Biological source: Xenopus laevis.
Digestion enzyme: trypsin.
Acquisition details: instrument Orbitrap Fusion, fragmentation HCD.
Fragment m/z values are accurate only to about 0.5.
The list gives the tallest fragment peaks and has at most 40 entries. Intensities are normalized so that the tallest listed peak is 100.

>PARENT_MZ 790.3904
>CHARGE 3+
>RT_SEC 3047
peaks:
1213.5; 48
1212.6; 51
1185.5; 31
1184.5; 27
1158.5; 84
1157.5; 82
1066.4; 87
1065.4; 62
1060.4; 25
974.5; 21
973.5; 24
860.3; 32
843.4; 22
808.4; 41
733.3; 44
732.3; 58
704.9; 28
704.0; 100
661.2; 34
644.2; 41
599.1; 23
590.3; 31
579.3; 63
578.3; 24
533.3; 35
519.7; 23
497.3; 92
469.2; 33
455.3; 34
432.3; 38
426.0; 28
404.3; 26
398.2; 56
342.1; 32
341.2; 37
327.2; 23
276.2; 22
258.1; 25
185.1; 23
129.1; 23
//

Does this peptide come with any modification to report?
No.

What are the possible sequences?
{"VNRYFQQEFPSLQAAGEQEK": 0.99}

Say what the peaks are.
| m/z | ion |
|---|---|
| 129.1 | y1-H2O |
| 258.1 | y2-H2O |
| 276.2 | y2 |
| 341.2 | b5^2 |
| 404.3 | y3 |
| 469.2 | b7^2 |
| 533.3 | y4 or b4 |
| 579.3 | y11^2 |
| 590.3 | y5 |
| 661.2 | y6 |
| 732.3 | y7 |
| 808.4 | b6 |
| 843.4 | y8-NH3 |
| 860.3 | y8 |
| 973.5 | y9 |
| 1060.4 | y10 |
| 1065.4 | b8 |
| 1157.5 | y11 |
| 1184.5 | a9 |
| 1212.6 | b9 |
| 1213.5 | b9 M+1 |

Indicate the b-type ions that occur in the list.
b5, b6, b7, b8 and b9.

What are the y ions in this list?
y2, y3, y5, y6, y7, y8, y9, y10 and y11.

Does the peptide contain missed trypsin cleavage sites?
After R3; 1 in total.